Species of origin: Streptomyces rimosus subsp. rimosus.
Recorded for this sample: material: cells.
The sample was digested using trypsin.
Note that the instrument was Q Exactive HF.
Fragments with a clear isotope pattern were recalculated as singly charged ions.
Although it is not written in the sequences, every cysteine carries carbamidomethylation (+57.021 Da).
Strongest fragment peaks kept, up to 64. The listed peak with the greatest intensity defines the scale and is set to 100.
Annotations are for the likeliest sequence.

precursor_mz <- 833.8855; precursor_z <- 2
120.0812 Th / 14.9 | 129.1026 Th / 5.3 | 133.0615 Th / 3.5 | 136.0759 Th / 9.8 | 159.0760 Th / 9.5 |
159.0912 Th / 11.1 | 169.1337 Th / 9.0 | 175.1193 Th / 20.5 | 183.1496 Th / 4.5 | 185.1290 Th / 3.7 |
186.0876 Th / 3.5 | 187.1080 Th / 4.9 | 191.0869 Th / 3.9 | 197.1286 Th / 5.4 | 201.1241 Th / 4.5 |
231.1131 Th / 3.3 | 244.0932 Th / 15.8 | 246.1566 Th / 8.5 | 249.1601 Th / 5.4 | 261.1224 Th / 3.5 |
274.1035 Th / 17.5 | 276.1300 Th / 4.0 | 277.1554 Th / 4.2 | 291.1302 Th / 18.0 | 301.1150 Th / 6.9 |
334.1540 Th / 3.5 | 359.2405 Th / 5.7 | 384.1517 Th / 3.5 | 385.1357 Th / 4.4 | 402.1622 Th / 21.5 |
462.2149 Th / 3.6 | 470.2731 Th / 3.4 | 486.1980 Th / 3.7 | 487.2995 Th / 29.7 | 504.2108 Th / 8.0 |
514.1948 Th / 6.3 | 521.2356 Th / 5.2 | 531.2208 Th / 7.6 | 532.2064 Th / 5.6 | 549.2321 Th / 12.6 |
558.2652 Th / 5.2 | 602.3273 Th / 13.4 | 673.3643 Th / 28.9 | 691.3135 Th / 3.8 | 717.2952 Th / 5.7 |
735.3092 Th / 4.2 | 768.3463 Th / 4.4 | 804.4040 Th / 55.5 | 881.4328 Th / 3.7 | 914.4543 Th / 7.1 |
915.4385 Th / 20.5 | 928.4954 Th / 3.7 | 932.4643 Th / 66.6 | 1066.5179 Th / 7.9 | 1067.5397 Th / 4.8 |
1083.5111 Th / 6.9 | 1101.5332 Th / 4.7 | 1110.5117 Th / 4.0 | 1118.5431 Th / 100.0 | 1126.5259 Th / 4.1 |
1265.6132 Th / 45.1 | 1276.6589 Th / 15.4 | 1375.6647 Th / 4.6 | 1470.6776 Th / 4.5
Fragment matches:
* 175.1193 = y1
* 246.1566 = y2
* 359.2405 = y3
* 487.2995 = y4
* 602.3273 = y5
* 673.3643 = y6
* 804.4040 = y7
* 932.4643 = y8
* 1118.5431 = y9
* 1265.6132 = y10
* 159.0760 = b2
* 274.1035 = b3
* 402.1622 = b4
* 549.2321 = b5
* 735.3092 = b6
* 470.2731 = y4-NH3
* 914.4543 = y8-H2O
* 915.4385 = y8-NH3
* 1375.6647 = y11-H2O
* 384.1517 = b4-H2O
* 385.1357 = b4-NH3
* 531.2208 = b5-H2O
* 532.2064 = b5-NH3
* 717.2952 = b6-H2O
* 521.2356 = a5
* 185.1290 = internal LA
* 244.0932 = internal DQ
* 301.1150 = internal GDQ
* 334.1540 = internal FW
* 462.2149 = internal QFW
* 120.0812 = immonium F
* 159.0912 = immonium W
Putative peptide: TGDQFWQMADQLAR (0.99)
Mods: none
Elemental formula: C72H107N21O23S
Monoisotopic mass: 1665.7569 Da
Matched intensity: 76%
Bonds covered: 12 of 13
Protein: Pyruvate dehydrogenase E1 component (aceE1, A0ABY3Z6V9)
Position in protein: 624-637
Organism: Streptomyces rimosus
Measured neutral mass: 1665.756 Da